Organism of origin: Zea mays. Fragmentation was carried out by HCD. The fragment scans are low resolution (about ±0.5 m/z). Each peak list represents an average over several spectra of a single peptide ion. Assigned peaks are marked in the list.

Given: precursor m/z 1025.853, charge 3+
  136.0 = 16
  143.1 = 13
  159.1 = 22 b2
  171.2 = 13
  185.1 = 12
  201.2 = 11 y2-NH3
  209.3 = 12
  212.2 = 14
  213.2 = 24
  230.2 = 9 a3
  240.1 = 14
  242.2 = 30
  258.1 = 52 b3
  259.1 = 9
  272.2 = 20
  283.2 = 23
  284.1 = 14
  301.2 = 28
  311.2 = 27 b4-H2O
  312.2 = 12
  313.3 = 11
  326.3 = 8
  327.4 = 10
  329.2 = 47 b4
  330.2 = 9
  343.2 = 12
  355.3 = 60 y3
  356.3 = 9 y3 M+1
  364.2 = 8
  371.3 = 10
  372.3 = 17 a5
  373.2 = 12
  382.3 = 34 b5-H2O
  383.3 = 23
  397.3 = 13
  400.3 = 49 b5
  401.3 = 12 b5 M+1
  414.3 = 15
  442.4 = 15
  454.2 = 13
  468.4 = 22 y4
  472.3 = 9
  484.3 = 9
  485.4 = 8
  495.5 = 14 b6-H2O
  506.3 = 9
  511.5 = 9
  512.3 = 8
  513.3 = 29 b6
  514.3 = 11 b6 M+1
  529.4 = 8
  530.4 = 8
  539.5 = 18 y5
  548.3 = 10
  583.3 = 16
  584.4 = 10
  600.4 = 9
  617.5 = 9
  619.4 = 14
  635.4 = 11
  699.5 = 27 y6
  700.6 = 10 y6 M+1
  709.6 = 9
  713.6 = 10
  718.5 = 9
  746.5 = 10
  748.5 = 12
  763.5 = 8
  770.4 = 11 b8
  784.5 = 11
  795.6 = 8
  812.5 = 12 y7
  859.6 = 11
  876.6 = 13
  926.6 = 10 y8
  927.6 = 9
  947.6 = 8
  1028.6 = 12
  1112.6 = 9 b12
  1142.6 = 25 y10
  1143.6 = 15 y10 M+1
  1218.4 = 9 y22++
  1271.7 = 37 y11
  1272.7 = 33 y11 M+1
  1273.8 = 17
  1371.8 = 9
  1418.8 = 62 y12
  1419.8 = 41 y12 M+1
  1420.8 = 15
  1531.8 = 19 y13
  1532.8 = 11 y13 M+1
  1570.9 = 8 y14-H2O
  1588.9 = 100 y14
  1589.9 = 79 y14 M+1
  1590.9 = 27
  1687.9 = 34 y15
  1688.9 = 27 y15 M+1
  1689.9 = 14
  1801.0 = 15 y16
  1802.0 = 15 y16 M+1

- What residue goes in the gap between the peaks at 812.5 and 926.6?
  Between the peaks lies a gap of 114.1, matching asparagine (N), for which the residue mass is 114.0.

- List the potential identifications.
  SAVAALQEAAEAYLVGLFEDTNLC[Carbamidomethyl]AIHAK - high, 99%

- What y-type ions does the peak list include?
  y3, y4, y5, y6, y7, y8, y10, y11, y12, y13, y14, y15, y16 and y22.